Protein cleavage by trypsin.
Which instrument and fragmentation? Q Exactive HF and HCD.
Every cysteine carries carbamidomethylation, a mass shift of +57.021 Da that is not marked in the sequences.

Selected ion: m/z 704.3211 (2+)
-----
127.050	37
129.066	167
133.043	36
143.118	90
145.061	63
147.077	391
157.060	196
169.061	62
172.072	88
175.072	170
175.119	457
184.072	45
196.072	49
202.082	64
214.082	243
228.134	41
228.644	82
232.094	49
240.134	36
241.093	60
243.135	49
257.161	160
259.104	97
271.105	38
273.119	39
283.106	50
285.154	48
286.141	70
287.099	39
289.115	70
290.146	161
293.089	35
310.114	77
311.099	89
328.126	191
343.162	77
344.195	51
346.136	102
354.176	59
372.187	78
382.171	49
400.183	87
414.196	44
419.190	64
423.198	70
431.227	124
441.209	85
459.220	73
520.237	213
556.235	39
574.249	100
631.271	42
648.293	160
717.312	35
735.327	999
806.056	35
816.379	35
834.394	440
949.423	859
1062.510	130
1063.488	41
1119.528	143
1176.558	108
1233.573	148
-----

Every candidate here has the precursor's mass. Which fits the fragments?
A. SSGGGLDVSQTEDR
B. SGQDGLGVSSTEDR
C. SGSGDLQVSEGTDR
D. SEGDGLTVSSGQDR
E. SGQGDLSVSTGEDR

The answer is A. The counts of b and y ions that match are 18 for A, 6 for B, 7 for C, 2 for D and 5 for E.

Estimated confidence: 0.99
Assigned peaks:
127.050 internal SG-H2O
145.061 internal SG
147.077 a2
157.060 b2-H2O
172.072 internal GGG
175.072 b2
175.119 y1
184.072 internal SGG-H2O
202.082 internal SGG
214.082 b3-H2O
228.134 internal GGL
232.094 b3
259.104 internal SGGG
271.105 b4-H2O
273.119 y2-NH3
285.154 internal GGGL
286.141 internal GLD
289.115 b4
290.146 y2
328.126 b5-H2O
343.162 internal GGLD
346.136 b5
419.190 y3
431.227 a6
441.209 b6-H2O
459.220 b6
520.237 y4
556.235 b7-H2O
574.249 b7
631.271 y5-NH3
648.293 y5
717.312 y6-H2O
735.327 y6
816.379 y7-H2O
834.394 y7
949.423 y8
1062.510 y9
1119.528 y10
1176.558 y11
1233.573 y12